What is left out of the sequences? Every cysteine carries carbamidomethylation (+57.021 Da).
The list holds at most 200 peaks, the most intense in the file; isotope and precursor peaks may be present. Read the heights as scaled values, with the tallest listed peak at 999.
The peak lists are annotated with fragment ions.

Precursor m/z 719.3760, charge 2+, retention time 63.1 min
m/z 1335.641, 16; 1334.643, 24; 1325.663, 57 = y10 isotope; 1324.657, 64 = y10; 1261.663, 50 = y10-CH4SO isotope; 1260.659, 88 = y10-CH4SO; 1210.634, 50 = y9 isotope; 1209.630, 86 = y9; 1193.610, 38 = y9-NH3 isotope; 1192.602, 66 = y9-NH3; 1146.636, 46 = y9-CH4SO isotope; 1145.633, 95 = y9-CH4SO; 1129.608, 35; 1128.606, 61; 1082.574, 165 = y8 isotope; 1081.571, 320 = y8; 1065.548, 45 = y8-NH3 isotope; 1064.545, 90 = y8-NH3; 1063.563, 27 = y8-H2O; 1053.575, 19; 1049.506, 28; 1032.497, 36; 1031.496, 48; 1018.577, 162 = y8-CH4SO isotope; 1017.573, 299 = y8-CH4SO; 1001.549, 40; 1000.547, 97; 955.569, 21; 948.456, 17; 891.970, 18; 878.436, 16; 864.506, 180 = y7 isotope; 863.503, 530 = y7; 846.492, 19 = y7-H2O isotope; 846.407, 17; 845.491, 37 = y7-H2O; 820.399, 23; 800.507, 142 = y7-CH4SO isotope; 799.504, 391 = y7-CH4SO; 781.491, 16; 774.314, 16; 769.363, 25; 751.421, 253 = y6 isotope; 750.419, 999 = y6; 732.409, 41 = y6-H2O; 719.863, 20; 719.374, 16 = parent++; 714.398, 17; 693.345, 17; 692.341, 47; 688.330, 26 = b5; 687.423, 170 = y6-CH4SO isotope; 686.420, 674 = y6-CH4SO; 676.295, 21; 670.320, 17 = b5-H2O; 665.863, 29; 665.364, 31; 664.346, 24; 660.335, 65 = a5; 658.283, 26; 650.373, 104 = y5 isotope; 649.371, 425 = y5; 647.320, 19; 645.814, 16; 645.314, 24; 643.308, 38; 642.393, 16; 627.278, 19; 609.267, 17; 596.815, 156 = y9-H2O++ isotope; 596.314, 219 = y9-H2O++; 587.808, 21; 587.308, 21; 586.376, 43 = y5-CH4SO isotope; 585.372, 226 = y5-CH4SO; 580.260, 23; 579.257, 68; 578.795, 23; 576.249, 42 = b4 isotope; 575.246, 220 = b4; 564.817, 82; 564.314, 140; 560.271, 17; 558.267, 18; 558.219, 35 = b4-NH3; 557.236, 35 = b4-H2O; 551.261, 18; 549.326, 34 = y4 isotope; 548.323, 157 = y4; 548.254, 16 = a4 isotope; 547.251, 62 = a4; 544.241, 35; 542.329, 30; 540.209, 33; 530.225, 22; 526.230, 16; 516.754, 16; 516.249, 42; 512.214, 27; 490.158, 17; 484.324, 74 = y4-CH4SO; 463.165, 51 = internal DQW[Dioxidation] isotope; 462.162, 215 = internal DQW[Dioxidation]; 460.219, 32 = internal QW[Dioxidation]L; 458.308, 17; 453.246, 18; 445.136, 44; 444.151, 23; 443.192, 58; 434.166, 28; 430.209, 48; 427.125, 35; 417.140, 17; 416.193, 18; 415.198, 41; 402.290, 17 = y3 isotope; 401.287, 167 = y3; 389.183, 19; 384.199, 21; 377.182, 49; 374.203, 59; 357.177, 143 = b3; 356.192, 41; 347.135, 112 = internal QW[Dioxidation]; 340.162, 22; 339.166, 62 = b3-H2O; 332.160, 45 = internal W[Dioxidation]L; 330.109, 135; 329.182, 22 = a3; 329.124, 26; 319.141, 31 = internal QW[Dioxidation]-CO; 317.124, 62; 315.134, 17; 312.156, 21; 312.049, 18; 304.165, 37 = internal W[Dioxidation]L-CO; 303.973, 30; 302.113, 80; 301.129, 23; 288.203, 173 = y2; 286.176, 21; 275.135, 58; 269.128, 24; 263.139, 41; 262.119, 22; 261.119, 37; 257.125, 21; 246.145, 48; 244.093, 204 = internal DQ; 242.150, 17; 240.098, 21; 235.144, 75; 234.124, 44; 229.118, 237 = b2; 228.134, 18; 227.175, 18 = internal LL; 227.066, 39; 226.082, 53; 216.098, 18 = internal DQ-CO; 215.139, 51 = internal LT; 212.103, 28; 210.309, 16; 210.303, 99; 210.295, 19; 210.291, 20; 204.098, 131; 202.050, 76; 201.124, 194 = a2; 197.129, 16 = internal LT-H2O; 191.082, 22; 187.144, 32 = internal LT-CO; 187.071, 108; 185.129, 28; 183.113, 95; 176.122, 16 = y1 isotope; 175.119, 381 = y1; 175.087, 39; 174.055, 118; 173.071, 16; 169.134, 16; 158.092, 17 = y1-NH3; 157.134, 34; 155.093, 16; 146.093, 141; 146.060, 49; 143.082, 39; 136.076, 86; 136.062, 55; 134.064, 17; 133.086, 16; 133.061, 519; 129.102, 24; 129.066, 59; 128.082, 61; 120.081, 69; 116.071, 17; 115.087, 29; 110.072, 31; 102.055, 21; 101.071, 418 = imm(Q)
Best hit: LDQW[Dioxidation]LTTM[Oxidation]LLR [0.90]
Mods: dioxidation on W4 and oxidation on M8
Chemical formula: C63H104N16O20S
Calculated monoisotopic mass: 1436.7334 Da
Mass error: +2.8 ppm
Order not shown by the fragments: none

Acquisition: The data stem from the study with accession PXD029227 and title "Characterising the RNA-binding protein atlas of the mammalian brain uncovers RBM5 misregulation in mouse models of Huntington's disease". This sample is of Mus musculus origin. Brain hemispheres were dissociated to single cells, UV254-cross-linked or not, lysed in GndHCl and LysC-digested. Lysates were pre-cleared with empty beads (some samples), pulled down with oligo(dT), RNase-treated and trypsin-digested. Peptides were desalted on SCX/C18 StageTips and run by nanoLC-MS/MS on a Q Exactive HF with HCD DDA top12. Recorded for this sample: material: brain hemisphere dissociated cells; genotype: wild type (R6/2 littermate); treatment: not cross-linked; extract: oligo(dT) pull-down of RNA-bound peptides; method: Q Exactive HF, C18 nanoLC, DDA. The protein sample was treated with trypsin for digestion. Fragmentation = HCD.